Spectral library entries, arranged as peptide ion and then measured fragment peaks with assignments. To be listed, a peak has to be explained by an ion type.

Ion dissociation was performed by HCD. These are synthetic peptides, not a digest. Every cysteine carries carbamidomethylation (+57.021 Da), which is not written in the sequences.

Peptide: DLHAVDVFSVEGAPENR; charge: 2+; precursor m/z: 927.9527
110.071; 518 <imm H>
120.081; 139 <imm F>
175.119; 246 <y1>
201.121; 87 <a2>
209.102; 249 <int(HA)>
289.162; 160 <y2>
308.171; 86 <int(HAV)>
348.167; 219 <b3-H2O>
366.177; 1000 <b3>
409.219; 85 <a4>
423.198; 194 <int(HAVD)>
437.215; 896 <b4>
498.230; 230 <y4-NH3>
515.258; 327 <y4>
536.285; 393 <b5>
643.318; 350 <y6>
651.313; 511 <b6>
750.375; 275 <b7>
772.357; 293 <y7>
813.895; 312 <y15(2+)>
871.425; 170 <y8>
897.453; 160 <b8>
918.940; 137 <prec-H2O(2+)>
958.458; 456 <y9>
1065.548; 78 <b10-H2O>
1105.529; 793 <y10>
1204.587; 483 <y11>
1319.626; 868 <y12>
1418.694; 785 <y13>
1419.677; 310 <b14-H2O>
1489.720; 632 <y14>
Confidence: confident

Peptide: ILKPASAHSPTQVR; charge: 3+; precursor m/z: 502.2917
110.071; 98 <imm H>
141.103; 24 <int(PA-CO)>
169.097; 32 <int(PA)>
175.119; 64 <y1>
199.180; 275 <a2>
227.175; 76 <b2>
242.186; 100 <int(LK)>
256.130; 42 <int(PAS)>
300.677; 44 <y5(2+)>
309.156; 39 <int(PTQ-H2O)>
327.167; 51 <int(PTQ)>
344.191; 21 <y6(2+)>
403.717; 38 <y7-H2O(2+)>
409.750; 37 <b8(2+)>
412.722; 64 <y7(2+)>
426.902; 78 <y12(3+)>
448.241; 20 <y8(2+)>
453.263; 29 <b9(2+)>
464.226; 68 <int(PASAH)>
482.751; 37 <y9-H2O(2+)>
491.757; 80 <y9(2+)>
496.287; 32 <prec-H2O(3+)>
518.270; 43 <y10-H2O(2+)>
527.275; 77 <y10(2+)>
551.256; 55 <int(PASAHS)>
566.797; 321 <y11-H2O(2+)>
575.802; 1000 <y11(2+)>
600.347; 409 <y5>
630.844; 113 <y12-H2O(2+)>
639.849; 398 <y12(2+)>
681.432; 35 <b7>
687.379; 330 <y6>
696.392; 62 <y13(2+)>
806.425; 18 <y7-H2O>
824.438; 123 <y7>
895.478; 30 <y8>
982.505; 58 <y9>
1150.595; 46 <y11>
Confidence: confident

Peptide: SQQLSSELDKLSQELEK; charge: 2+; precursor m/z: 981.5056
101.071; 118 <imm Q>
147.113; 175 <y1>
216.098; 389 <b2>
258.144; 148 <y2-H2O>
276.155; 302 <y2>
327.131; 81 <b3-NH3>
344.156; 754 <b3>
389.240; 302 <y3>
457.240; 373 <b4>
518.280; 160 <y4>
544.274; 129 <b5>
646.343; 96 <y5>
733.373; 434 <y6>
742.333; 99 <b7-H2O>
753.392; 139 <y13(2+)>
760.355; 96 <b7>
787.386; 200 <b14(2+)>
809.934; 271 <y14(2+)>
843.940; 109 <b15(2+)>
846.457; 286 <y7>
864.962; 91 <y15-H2O(2+)>
865.448; 378 <y15-NH3(2+)>
873.443; 119 <b8>
873.959; 757 <y15(2+)>
908.456; 138 <b16(2+)>
972.501; 796 <prec-H2O(2+)>
972.990; 1000 <prec-NH3(2+)>
974.550; 443 <y8>
988.455; 204 <b9>
1089.577; 333 <y9>
1116.553; 85 <b10>
1202.663; 303 <y10>
1229.638; 263 <b11>
1331.707; 211 <y11>
1418.737; 396 <y12>
1505.772; 767 <y13>
1573.790; 151 <b14>
1618.849; 281 <y14>
1686.846; 144 <b15>
1746.929; 103 <y15>
1815.913; 98 <b16>
Confidence: confident

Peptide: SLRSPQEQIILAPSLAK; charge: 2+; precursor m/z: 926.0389
129.102; 87 <y1-H2O>
130.086; 66 <y1-NH3>
147.113; 146 <y1>
167.082; 49 <int(SP-H2O)>
185.092; 79 <int(SP)>
200.139; 39 <y2-H2O>
201.124; 30 <b2>
218.150; 247 <y2>
227.176; 30 <int(II)>
238.118; 34 <int(APS-H2O)>
256.130; 43 <int(APS)>
280.166; 110 <int(PSL-H2O)>
298.177; 141 <int(PSL)>
331.234; 131 <y3>
357.224; 84 <b3>
369.213; 177 <int(LAPS)>
418.267; 52 <y4>
444.258; 60 <b4>
455.227; 24 <b8-NH3(2+)>
463.738; 178 <b8(2+)>
497.309; 71 <y5-H2O>
511.273; 31 <b9-H2O(2+)>
511.770; 36 <b9-NH3(2+)>
515.319; 1000 <y5>
520.280; 442 <b9(2+)>
567.813; 25 <b10-H2O(2+)>
576.822; 266 <b10(2+)>
586.356; 375 <y6>
633.365; 133 <b11(2+)>
668.883; 95 <b12(2+)>
669.373; 69 <b6>
699.441; 146 <y7>
798.411; 116 <b7>
812.527; 86 <y8>
917.037; 75 <prec-H2O(2+)>
1011.560; 85 <a9>
1039.553; 247 <b9>
1053.664; 25 <y10>
1124.643; 82 <a10>
1152.638; 262 <b10>
1237.726; 133 <a11>
1265.722; 323 <b11>
1308.766; 255 <a12>
1336.758; 741 <b12>
1407.822; 26 <y13>
1520.842; 62 <b14>
1605.930; 62 <a15>
1633.927; 68 <b15>
1676.968; 35 <a16>
1704.969; 70 <b16>
Confidence: confident